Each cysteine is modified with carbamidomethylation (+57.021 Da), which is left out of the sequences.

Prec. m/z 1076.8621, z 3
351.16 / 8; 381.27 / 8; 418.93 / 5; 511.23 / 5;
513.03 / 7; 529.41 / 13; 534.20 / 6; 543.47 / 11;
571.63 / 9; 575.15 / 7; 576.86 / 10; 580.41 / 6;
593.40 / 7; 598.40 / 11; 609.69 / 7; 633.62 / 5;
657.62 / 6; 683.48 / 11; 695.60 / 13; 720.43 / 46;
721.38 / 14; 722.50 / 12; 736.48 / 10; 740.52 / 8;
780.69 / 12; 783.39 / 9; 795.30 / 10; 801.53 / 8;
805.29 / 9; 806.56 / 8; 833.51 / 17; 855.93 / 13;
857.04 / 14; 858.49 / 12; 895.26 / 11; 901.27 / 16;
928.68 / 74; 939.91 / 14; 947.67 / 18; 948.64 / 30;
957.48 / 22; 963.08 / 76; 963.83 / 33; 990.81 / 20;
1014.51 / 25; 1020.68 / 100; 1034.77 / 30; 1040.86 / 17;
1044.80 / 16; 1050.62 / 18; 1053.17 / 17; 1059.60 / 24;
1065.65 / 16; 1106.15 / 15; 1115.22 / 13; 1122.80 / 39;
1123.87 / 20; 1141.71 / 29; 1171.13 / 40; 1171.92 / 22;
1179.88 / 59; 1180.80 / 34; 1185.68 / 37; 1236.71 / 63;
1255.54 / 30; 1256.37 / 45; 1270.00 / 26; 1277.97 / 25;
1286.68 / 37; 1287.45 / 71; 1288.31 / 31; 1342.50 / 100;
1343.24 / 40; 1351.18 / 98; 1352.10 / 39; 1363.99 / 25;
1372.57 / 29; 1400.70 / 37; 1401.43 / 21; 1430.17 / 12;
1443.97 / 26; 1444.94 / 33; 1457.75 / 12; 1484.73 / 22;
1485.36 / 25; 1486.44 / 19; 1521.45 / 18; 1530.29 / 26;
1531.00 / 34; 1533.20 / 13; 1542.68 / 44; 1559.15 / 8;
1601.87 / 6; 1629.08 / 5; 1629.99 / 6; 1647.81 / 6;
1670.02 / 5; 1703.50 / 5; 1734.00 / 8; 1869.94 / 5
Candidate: GIGDSVQTLNSSVDRVTNSITHNISQNEDK
ID confidence: 90%
Lower-ranked matches: none in contention
Formula: C131H218N42O53
Calculated monoisotopic mass: 3227.5654 Da
Precursor mass error: -0.3 ppm
Bonds covered: 11 of 29
Measured neutral mass: 3227.564 Da
Residues whose order the peaks leave open: G1-D4, S5-V6, T8-L9, V13-D14, R15-I20, T21-H22, S25-K30
Assigned peaks: b(6)-H2O+ at 511.23, b(6)+ at 529.41, b(12)++ at 580.41, y(10)++ at 593.40, y(6)+ at 720.43, y(6)+ isotope at 721.38, y(7)+ at 833.51, y(23)+++ at 858.49, y(16)++ at 928.68, y(8)+ at 947.67, y(26)+++ at 963.08, y(20)++ at 1122.80, b(22)++ at 1141.71, y(21)++ at 1179.88, y(10)+ at 1185.68, b(24)++ at 1255.54, y(23)++ at 1286.68, y(26)++ at 1443.97

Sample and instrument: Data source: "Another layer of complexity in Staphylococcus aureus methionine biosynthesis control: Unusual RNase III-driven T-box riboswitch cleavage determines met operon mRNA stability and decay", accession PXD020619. Sample from Staphylococcus aureus subsp. aureus str. Newman. Sample details: strain: Newman; material: cells; medium: chemically defined medium without methionine; treatment: methionine addition after methionine deprivation; dose: 10 mM methionine. Enzyme used for proteolysis: trypsin. Low-resolution MS/MS; allow 0.5 m/z on fragment masses.